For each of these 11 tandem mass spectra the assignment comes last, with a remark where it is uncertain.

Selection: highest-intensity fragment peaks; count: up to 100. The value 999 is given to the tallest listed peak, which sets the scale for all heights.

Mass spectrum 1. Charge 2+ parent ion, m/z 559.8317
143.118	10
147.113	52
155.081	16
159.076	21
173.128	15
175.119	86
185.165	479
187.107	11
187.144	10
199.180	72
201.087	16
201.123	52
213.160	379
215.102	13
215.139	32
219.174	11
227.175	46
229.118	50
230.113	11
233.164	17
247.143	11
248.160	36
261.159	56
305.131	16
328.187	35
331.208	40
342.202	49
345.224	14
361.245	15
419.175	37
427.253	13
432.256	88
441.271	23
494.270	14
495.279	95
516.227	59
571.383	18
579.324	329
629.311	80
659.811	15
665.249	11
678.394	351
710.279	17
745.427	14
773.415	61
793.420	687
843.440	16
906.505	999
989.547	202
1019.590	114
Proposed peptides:
* VLLDVFTGVR - 0.99
Molecular formula: C52H87N13O14
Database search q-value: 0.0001
Precursor neutral mass: 1117.649 Da
Annotation:
m/z 159.076: int. TG
m/z 175.119: y1
m/z 185.165: a2
m/z 187.107: int. DV-CO
m/z 199.180: int. LL-CO
m/z 201.123: int. LD-CO
m/z 213.160: b2
m/z 215.102: int. DV
m/z 227.175: int. LL
m/z 229.118: int. LD
m/z 247.143: int. VF
m/z 328.187: int. LDV
m/z 331.208: y3
m/z 342.202: int. LLD
m/z 432.256: y4
m/z 441.271: b4
m/z 579.324: y5
m/z 678.394: y6
m/z 793.420: y7
m/z 906.505: y8
m/z 1019.590: y9

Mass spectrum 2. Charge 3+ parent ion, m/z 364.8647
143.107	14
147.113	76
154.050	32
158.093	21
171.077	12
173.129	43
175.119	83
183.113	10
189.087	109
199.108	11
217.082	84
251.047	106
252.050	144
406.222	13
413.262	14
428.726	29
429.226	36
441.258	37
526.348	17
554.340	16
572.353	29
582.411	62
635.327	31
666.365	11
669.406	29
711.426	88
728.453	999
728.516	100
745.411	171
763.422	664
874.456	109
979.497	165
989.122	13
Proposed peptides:
* LSEPERPHK - 0.99
Molecular formula: C47H77N15O15
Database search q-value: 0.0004
Precursor neutral mass: 1091.572 Da
Annotation:
m/z 147.113: y1
m/z 173.129: a2
m/z 183.113: b2-H2O
m/z 666.365: y5
m/z 745.411: y6-H2O
m/z 763.422: y6
m/z 874.456: y7-H2O
m/z 979.497: y8

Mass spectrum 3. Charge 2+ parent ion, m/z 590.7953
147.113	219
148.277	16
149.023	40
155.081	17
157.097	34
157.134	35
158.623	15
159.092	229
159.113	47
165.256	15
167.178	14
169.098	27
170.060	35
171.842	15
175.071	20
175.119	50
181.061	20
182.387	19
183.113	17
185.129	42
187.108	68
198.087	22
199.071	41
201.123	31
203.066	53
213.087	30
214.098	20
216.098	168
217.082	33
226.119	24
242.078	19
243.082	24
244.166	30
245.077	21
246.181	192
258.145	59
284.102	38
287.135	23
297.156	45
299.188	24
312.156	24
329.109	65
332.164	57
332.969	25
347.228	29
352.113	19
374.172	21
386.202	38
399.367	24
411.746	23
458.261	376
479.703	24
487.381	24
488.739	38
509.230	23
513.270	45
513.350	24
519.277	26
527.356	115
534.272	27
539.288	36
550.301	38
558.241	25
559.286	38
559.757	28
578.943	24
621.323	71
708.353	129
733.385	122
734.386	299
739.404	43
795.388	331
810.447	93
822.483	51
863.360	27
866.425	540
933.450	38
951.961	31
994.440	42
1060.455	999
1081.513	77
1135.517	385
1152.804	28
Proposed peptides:
* VSQASSYPDVK - 0.99
Molecular formula: C51H81N13O19
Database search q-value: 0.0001
Precursor neutral mass: 1179.576 Da
Annotation:
m/z 147.113: y1
m/z 159.113: a2
m/z 169.098: b2-H2O
m/z 187.108: b2
m/z 246.181: y2
m/z 287.135: int. SQA
m/z 297.156: b3-H2O
m/z 312.156: int. PDV
m/z 386.202: b4
m/z 458.261: y4
m/z 488.739: y9-H2O(2+)
m/z 621.323: y5
m/z 708.353: y6
m/z 795.388: y7
m/z 866.425: y8
m/z 1081.513: y10

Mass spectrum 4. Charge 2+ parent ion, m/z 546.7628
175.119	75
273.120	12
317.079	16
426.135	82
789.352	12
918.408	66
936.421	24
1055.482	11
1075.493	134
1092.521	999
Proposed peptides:
* RFNENAADR - 0.90
Molecular formula: C44H69N17O16
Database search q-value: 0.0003
Precursor neutral mass: 1091.511 Da
Annotation:
m/z 175.119: y1
m/z 273.120: y2-NH3
m/z 789.352: y7
m/z 918.408: b8
m/z 936.421: y8
m/z 1092.521: precursor

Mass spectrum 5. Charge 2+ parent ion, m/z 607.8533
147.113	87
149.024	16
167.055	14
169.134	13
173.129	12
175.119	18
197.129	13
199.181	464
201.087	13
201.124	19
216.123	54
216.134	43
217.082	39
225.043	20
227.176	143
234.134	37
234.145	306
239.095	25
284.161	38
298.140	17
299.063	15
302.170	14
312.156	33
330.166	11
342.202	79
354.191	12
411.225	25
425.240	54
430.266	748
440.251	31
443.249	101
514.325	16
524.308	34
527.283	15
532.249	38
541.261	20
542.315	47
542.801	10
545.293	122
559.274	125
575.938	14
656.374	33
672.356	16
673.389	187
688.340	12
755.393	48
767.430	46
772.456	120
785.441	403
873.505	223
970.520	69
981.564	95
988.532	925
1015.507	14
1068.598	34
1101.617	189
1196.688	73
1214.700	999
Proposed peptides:
* LIDTVKDPVSK - 0.99
Molecular formula: C54H95N13O18
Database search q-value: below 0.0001
Precursor neutral mass: 1213.692 Da
Annotation:
m/z 147.113: y1
m/z 169.134: int. PV-CO
m/z 173.129: int. TV-CO
m/z 197.129: int. PV
m/z 199.181: a2
m/z 201.124: int. TV
m/z 216.134: y2-H2O
m/z 217.082: int. DT
m/z 227.176: b2
m/z 234.145: y2
m/z 284.161: int. PVS
m/z 312.156: int. DPV
m/z 330.166: int. IDT
m/z 342.202: b3
m/z 425.240: b4-H2O
m/z 430.266: y4
m/z 440.251: int. VKDP
m/z 443.249: b4
m/z 514.325: a5
m/z 524.308: b5-H2O
m/z 527.283: y5-H2O
m/z 542.315: b5
m/z 542.801: y10-NH3(2+)
m/z 545.293: y5
m/z 673.389: y6
m/z 767.430: b7-H2O
m/z 772.456: y7
m/z 785.441: b7
m/z 873.505: y8
m/z 970.520: y9-H2O
m/z 981.564: b9
m/z 988.532: y9
m/z 1068.598: b10
m/z 1101.617: y10
m/z 1214.700: precursor

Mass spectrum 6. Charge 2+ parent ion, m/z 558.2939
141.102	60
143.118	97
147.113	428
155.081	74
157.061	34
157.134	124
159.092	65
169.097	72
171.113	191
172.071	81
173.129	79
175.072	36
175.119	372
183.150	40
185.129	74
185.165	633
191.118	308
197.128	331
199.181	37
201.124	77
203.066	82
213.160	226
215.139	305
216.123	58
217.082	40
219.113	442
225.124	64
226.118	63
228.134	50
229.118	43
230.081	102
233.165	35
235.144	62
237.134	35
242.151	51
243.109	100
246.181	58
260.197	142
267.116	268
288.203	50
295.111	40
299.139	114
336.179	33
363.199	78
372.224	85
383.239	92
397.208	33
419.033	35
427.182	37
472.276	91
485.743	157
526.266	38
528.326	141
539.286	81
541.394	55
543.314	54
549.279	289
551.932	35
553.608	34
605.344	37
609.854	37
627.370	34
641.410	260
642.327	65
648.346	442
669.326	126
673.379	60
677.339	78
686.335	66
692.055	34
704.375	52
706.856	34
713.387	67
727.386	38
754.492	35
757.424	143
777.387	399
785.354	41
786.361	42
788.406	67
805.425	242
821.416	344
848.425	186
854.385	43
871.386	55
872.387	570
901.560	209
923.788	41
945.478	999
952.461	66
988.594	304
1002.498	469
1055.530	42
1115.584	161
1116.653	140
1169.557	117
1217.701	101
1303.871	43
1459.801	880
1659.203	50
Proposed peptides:
* LGPAEVWTSR - 0.99
Molecular formula: C50H78N14O15
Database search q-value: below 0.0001
Precursor neutral mass: 1114.573 Da
Annotation:
m/z 143.118: a2
m/z 159.092: immonium W
m/z 171.113: b2
m/z 175.119: y1
m/z 226.118: int. GPA
m/z 363.199: y3
m/z 397.208: int. PAEV
m/z 549.279: y4
m/z 648.346: y5
m/z 777.387: y6
m/z 848.425: y7
m/z 945.478: y8
m/z 1002.498: y9
m/z 1115.584: precursor

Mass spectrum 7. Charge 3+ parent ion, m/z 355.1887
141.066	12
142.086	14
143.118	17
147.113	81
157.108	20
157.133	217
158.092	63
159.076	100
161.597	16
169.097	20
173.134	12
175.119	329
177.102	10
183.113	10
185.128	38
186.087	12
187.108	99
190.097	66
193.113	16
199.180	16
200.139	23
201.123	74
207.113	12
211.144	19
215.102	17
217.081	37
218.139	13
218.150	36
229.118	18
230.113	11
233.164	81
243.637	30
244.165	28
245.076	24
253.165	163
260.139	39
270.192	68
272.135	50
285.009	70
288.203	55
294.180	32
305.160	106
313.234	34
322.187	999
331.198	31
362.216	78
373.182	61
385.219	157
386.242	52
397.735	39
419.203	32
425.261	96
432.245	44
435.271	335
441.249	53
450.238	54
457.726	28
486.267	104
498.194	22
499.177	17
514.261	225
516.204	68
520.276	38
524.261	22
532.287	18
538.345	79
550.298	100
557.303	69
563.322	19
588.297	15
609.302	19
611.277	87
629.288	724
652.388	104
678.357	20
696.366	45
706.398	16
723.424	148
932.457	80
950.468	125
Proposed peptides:
* LRDEDLFR - 0.99
Molecular formula: C46H74N14O15
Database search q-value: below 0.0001
Precursor neutral mass: 1062.544 Da
Annotation:
m/z 157.108: y1-H2O
m/z 158.092: y1-NH3
m/z 161.597: y2(2+)
m/z 175.119: y1
m/z 193.113: b3(2+)
m/z 201.123: int. DL-CO
m/z 217.081: int. DE-CO
m/z 218.139: y3(2+)
m/z 229.118: int. DL
m/z 245.076: int. DE
m/z 253.165: b2-NH3
m/z 270.192: b2
m/z 272.135: int. RD
m/z 305.160: y2-NH3
m/z 322.187: y2
m/z 385.219: b3
m/z 435.271: y3
m/z 486.267: a4
m/z 514.261: b4
m/z 516.204: int. RDED
m/z 532.287: y4-H2O
m/z 550.298: y4
m/z 611.277: b5-H2O
m/z 629.288: b5
m/z 932.457: y7-H2O
m/z 950.468: y7

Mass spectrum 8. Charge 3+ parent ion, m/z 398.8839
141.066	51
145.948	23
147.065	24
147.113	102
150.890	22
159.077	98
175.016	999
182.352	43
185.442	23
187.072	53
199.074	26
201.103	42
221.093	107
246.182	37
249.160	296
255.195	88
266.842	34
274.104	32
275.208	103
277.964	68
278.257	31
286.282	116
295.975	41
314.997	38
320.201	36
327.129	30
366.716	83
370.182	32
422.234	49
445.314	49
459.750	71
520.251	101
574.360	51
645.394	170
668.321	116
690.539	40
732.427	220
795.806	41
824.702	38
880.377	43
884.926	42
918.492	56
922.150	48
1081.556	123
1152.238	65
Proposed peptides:
* IYGESAEAVKK - 0.99
Molecular formula: C53H87N13O18
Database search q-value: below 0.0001
Precursor neutral mass: 1193.630 Da
Annotation:
m/z 147.113: y1
m/z 249.160: a2
m/z 274.104: int. GES
m/z 275.208: y2
m/z 366.716: y7(2+)
m/z 422.234: y8-H2O(2+)
m/z 445.314: y4
m/z 459.750: y9(2+)
m/z 574.360: y5
m/z 645.394: y6
m/z 732.427: y7
m/z 918.492: y9
m/z 1081.556: y10

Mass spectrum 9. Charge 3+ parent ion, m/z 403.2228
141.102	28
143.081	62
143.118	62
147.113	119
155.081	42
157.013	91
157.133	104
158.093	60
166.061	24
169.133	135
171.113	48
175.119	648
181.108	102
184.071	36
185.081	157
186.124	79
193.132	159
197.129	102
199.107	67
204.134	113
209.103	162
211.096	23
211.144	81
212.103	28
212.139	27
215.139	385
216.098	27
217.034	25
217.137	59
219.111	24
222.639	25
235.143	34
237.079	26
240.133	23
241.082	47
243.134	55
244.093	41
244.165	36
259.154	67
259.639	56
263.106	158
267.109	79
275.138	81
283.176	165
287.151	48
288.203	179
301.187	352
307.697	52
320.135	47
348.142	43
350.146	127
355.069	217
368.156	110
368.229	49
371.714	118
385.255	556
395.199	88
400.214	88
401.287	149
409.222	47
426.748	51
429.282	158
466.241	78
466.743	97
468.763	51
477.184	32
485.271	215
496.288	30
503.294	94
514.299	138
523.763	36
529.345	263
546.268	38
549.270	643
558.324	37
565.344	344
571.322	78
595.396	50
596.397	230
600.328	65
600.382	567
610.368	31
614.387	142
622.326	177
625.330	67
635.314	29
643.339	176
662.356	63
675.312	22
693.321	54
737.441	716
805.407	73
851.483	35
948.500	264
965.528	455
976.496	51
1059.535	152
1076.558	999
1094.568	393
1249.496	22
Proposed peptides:
* LENNHAQLLR - 0.99
Molecular formula: C51H86N18O16
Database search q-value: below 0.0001
Precursor neutral mass: 1206.647 Da
Annotation:
m/z 158.093: y1-NH3
m/z 175.119: y1
m/z 215.139: a2
m/z 243.134: b2
m/z 288.203: y2
m/z 401.287: y3
m/z 529.345: y4
m/z 600.382: y5
m/z 737.441: y6
m/z 851.483: y7
m/z 948.500: y8-NH3
m/z 965.528: y8
m/z 1076.558: y9-H2O
m/z 1094.568: y9

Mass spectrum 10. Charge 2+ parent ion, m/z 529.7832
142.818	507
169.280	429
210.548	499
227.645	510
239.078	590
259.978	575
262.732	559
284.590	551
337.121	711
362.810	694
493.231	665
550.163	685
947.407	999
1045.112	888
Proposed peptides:
* [Acetyl]-M[Oxidation]FYLVTVK - 0.60
Precursor neutral mass: 1057.552 Da
Annotation:
m/z 337.121: b2

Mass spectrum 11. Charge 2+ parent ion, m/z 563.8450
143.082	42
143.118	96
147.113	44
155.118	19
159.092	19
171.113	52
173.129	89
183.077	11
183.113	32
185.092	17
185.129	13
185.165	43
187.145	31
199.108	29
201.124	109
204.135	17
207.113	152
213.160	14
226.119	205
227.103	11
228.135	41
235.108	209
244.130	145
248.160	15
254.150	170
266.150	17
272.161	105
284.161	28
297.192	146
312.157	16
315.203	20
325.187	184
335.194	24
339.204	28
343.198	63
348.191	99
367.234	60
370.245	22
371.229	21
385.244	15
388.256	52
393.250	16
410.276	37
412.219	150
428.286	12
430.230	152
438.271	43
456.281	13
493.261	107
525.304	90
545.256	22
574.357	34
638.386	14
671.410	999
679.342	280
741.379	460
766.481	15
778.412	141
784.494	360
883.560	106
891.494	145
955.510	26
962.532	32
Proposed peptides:
* AATVLPSVQIK - 0.99
Molecular formula: C51H91N13O15
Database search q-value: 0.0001
Precursor neutral mass: 1125.675 Da
Annotation:
m/z 143.082: b2
m/z 147.113: y1
m/z 173.129: int. TV-CO
m/z 183.113: int. TV-H2O
m/z 185.092: int. PS
m/z 185.165: int. VL-CO
m/z 201.124: int. TV
m/z 213.160: int. VL
m/z 226.119: b3-H2O
m/z 228.135: int. VQ
m/z 244.130: b3
m/z 254.150: int. ATV-H2O
m/z 266.150: int. PSV-H2O
m/z 272.161: int. ATV
m/z 284.161: int. PSV
m/z 315.203: a4
m/z 325.187: b4-H2O
m/z 343.198: b4
m/z 370.245: y3-H2O
m/z 371.229: y3-NH3
m/z 385.244: int. ATVL
m/z 388.256: y3
m/z 412.219: int. PSVQ
m/z 428.286: a5
m/z 438.271: b5-H2O
m/z 456.281: b5
m/z 525.304: int. PSVQI
m/z 574.357: y5
m/z 671.410: y6
m/z 766.481: y7-H2O
m/z 784.494: y7
m/z 883.560: y8

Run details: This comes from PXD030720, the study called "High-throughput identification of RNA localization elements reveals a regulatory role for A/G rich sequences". The analysed material came from Mus musculus. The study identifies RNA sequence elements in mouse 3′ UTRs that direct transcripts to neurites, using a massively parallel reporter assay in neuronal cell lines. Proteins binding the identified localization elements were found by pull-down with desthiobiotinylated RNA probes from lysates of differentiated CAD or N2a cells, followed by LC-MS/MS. Proteolytic enzyme: trypsin. Instrument = Q Exactive HF. Note that fragments of known charge are reported as if singly charged.